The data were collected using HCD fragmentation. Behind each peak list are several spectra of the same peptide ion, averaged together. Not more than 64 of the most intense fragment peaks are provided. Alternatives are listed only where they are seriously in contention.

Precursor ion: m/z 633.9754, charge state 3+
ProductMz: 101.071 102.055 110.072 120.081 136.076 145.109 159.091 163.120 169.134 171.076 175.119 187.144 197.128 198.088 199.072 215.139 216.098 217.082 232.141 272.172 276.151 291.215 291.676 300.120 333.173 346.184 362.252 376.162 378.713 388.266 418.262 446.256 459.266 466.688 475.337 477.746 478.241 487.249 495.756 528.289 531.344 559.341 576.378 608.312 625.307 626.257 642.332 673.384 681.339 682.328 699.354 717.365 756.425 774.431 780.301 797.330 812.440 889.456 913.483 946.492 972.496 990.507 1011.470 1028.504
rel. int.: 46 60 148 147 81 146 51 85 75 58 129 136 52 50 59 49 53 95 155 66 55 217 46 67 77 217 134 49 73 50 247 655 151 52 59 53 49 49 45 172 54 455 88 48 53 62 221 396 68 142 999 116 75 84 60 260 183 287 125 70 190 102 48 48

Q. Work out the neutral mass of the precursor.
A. (m/z − 1.00728) × 3 = 1898.904 Da.

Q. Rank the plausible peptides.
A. {"(+144.10)-MGILNTDTLGNS(+79.97)LNGR": "99%"}

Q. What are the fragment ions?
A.
m/z 145.109: intact tag
m/z 175.119: y1
m/z 187.144: internal-TL-CO
m/z 197.128: internal-TL-H2O
m/z 198.088: internal-NT-H2O
m/z 199.072: internal-TD-H2O
m/z 215.139: internal-TL
m/z 216.098: internal-NT
m/z 217.082: internal-TD
m/z 232.141: y2
m/z 276.151: b1
m/z 333.173: b2
m/z 346.184: y3
m/z 418.262: a3
m/z 446.256: b3
m/z 459.266: y4
m/z 528.289: y5-H3PO4
m/z 531.344: a4
m/z 559.341: b4
m/z 642.332: y6-H3PO4
m/z 673.384: b5
m/z 699.354: y7-H3PO4
m/z 756.425: b6-H2O
m/z 774.431: b6
m/z 780.301: y7-NH3
m/z 797.330: y7
m/z 812.440: y8-H3PO4
m/z 889.456: b7
m/z 913.483: y9-H3PO4
m/z 972.496: b8-H2O
m/z 990.507: b8
m/z 1011.470: y9
m/z 1028.504: y10-H3PO4

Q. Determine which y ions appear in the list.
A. y1, y2, y3, y4, y7 and y9.

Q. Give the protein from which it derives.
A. Rho GTPase-activating protein 24 (Arhgap24, Q8C4V1), residues 483 to 498.

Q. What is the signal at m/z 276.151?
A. The identity of the m/z 276.151 peak is b1: the first residue (M), charge 1+.

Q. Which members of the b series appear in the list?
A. b1, b2, b3, b4, b5, b6, b7 and b8.